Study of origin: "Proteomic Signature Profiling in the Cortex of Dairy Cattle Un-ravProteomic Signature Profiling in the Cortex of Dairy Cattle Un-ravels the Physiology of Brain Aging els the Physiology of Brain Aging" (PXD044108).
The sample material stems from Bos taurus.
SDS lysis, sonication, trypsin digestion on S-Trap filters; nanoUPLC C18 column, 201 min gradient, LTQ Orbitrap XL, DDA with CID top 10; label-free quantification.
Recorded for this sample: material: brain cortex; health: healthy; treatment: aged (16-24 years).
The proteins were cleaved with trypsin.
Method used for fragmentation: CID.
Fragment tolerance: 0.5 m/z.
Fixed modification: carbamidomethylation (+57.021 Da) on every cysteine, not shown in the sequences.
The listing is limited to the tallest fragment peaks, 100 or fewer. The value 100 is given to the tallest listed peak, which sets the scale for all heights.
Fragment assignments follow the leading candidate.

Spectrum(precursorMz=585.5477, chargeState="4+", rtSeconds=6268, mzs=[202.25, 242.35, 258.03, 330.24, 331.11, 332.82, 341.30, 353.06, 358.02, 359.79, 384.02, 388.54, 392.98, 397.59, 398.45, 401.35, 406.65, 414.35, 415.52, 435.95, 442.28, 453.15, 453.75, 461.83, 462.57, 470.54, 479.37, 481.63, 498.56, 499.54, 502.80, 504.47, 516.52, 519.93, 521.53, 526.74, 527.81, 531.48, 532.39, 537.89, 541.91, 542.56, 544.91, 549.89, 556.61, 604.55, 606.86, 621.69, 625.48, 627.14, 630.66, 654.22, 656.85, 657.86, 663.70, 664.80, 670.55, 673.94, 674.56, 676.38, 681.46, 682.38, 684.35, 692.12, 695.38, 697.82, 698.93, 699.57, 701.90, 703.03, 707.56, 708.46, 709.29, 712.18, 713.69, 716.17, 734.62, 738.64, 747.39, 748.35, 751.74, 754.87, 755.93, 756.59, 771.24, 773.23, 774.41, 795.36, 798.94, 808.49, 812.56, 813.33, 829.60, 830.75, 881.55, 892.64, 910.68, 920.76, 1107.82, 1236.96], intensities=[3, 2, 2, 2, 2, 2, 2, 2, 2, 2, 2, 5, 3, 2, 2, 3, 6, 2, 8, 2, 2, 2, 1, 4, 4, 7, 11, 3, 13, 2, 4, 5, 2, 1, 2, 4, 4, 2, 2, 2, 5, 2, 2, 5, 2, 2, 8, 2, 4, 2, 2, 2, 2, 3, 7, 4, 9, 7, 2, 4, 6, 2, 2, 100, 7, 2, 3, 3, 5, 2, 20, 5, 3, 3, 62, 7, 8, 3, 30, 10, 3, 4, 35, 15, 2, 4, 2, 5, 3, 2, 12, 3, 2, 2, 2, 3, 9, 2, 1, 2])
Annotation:
202.25	b2
331.11	b3
479.37	b8 2+
606.86	y10 2+
670.55	y17 3+ or b12-NH3 2+
692.12	y12 2+
707.56	y18-H2O 3+
713.69	y18 3+
716.17	b6
755.93	y13 2+
812.56	y14 2+
Ranked matches:
1. SNEKEQIQGLNDRFAGYIEK (likely)
2. SNEKEQLQGLNDRFAGYIEK (unlikely)
Precursor neutral mass: 2338.162 Da